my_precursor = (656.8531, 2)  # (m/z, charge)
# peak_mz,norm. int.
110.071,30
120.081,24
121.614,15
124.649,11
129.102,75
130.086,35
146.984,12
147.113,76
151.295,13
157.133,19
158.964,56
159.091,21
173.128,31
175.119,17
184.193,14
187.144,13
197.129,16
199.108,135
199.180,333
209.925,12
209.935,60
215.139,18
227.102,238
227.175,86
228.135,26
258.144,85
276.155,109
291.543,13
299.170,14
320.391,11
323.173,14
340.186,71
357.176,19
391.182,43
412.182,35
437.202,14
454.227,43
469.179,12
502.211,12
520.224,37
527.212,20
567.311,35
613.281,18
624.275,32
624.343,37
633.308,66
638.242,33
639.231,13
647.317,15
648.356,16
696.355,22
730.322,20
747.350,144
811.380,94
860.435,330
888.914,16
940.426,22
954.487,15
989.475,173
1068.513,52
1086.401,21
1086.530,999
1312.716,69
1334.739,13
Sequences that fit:
1. LLPELNLEDEK (prob. 0.99)
Modified residues: none | Elemental formula: C58H97N13O21 | Theoretical neutral mass: 1311.6922 Da | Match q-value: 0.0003 | Neutral mass: 1311.692 Da
Annotation:
| m/z | ion |
|---|---|
| 129.10 | y1-H2O |
| 130.09 | y1-NH3 |
| 147.11 | y1 |
| 199.11 | internal PE-CO |
| 199.18 | a2 |
| 227.10 | internal PE |
| 227.18 | b2 |
| 228.14 | internal LN |
| 258.14 | y2-H2O |
| 276.16 | y2 |
| 340.19 | internal LPE |
| 357.18 | internal ELN |
| 391.18 | y3 |
| 454.23 | internal PELN |
| 502.21 | y4-H2O |
| 520.22 | y4 |
| 567.31 | internal PELNL |
| 633.31 | y5 |
| 696.36 | internal PELNLE |
| 730.32 | y6-NH3 |
| 747.35 | y6 |
| 860.44 | y7 |
| 989.48 | y8 |
| 1068.51 | y9-H2O |
| 1086.53 | y9 |

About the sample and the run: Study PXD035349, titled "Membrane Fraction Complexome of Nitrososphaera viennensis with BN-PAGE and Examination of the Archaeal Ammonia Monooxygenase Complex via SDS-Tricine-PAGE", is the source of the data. Organism of origin: Nitrososphaera viennensis EN76. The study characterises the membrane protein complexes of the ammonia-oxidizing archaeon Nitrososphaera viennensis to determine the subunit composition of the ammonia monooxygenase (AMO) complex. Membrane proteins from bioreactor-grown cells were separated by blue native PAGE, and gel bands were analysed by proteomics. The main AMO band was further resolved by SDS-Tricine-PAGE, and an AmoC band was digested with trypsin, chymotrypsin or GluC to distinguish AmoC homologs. Experimental condition: strain: EN76; material: membrane fraction; medium: freshwater medium with ammonium chloride and pyruvate; setting: continuous bioreactor culture; extract: n-dodecyl-beta-D-maltoside solubilised membrane proteins, gel bands. Cleavage enzyme: trypsin. MS instrument: Q Exactive HF. The software merged each recognised isotope cluster into one peak at charge 1.